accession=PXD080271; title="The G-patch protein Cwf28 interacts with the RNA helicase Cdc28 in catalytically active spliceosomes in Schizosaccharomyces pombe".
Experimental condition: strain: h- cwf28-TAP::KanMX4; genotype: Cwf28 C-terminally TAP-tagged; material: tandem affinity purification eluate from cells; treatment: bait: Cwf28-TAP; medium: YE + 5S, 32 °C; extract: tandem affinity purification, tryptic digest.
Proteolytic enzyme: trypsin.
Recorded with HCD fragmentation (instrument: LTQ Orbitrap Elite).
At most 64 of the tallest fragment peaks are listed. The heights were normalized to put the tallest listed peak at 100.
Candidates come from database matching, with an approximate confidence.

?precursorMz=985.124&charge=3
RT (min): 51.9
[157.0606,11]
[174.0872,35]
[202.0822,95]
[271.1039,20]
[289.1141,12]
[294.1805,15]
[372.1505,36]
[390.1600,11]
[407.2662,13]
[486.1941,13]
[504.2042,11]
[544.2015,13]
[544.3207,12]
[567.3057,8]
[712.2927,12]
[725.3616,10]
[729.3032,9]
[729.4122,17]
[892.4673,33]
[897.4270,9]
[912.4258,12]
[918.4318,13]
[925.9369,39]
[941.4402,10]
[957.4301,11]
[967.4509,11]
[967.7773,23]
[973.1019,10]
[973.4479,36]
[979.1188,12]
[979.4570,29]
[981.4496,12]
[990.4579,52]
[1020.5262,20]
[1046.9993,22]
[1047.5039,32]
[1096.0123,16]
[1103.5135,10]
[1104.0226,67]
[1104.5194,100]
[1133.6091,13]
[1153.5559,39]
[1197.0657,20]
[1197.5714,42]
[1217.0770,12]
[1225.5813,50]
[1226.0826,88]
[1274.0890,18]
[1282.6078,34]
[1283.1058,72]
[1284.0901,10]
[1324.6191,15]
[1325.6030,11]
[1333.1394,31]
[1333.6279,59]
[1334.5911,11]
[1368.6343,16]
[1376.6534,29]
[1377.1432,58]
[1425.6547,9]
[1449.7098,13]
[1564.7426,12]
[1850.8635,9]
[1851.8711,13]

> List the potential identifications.
NSSTNGSVNIEGTQDSNDLQYNAHLFK
Est. probability: 0.99
Also possible: none found

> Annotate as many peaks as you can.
{"a2": 174.0872, "b2": 202.0822, "b3-H2O": 271.1039, "b3": 289.1141, "y2": 294.1805, "b4-H2O": 372.1505, "b4": 390.1600, "y3": 407.2662, "b5-H2O": 486.1941, "b5": 504.2042, "b6-NH3": 544.2015, "y4": 544.3207, "y9++": 567.3057, "y12++": 725.3616, "y7": 892.4673, "y15++": 897.4270, "y16++": 925.9369, "b10-NH3": 957.4301, "precursor-H2O+++": 979.1188, "precursor-NH3+++": 979.4570, "y17-H2O++": 981.4496, "y17++": 990.4579, "y8": 1020.5262, "y18++": 1046.9993, "y18++ isotope": 1047.5039, "y19++": 1104.0226, "y19++ isotope": 1104.5194, "y9": 1133.6091, "y20++": 1153.5559, "y21++": 1197.0657, "y21++ isotope": 1197.5714, "y22-NH3++": 1217.0770, "y22++": 1225.5813, "y22++ isotope": 1226.0826, "y23-NH3++": 1274.0890, "y23++": 1282.6078, "y23++ isotope": 1283.1058, "y24-NH3++": 1324.6191, "y24++": 1333.1394, "y25++": 1376.6534, "y25++ isotope": 1377.1432, "y12": 1449.7098, "y13": 1564.7426, "y16": 1850.8635, "y16 isotope": 1851.8711}

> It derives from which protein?
U2 snRNP component prp10 (prp10, Q10178), residues 45 to 71.